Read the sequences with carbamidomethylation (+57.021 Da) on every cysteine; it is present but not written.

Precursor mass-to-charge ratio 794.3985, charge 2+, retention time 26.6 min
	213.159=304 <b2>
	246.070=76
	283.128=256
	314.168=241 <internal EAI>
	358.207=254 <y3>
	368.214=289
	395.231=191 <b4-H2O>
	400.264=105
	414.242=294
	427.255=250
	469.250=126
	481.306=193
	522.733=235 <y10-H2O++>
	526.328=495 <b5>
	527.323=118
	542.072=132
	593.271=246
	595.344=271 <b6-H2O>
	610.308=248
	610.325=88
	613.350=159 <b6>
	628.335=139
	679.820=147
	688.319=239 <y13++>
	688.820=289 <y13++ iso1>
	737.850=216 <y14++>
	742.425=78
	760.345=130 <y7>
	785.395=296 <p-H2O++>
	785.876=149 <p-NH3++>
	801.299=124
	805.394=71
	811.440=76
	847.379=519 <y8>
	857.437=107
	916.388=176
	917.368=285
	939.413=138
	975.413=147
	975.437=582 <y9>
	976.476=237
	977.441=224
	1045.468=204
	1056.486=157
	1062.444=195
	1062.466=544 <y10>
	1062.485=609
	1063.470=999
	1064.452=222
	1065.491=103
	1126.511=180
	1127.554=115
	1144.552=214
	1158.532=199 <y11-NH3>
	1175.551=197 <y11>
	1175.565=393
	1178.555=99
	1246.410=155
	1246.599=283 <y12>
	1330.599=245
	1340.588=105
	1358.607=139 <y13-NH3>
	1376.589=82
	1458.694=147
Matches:
- IVEAISQSEDASNPK, very high
Error: +2.3 ppm; Explained intensity: 41%; Bonds covered: 9 of 14; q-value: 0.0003

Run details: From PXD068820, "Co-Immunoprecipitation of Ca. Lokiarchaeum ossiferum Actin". Sample origin: Candidatus Lokiarchaeum ossiferum. Mild formaldehyde crosslinking, detergent lysis, anti-Lokiactin or IgG magnetic-bead IP; on-bead LysC/trypsin digestion, C18 StageTips; nanoLC (Aurora C18, 60 min gradient) on timsTOF HT in DDA-PASEF mode; FragPipe label-free quantification. Recorded for this sample: material: formaldehyde-crosslinked cell lysate; treatment: IgG beads (control); extract: immunoprecipitation, on-bead digest. Proteins were cut into peptides with trypsin. MS instrument: timsTOF HT.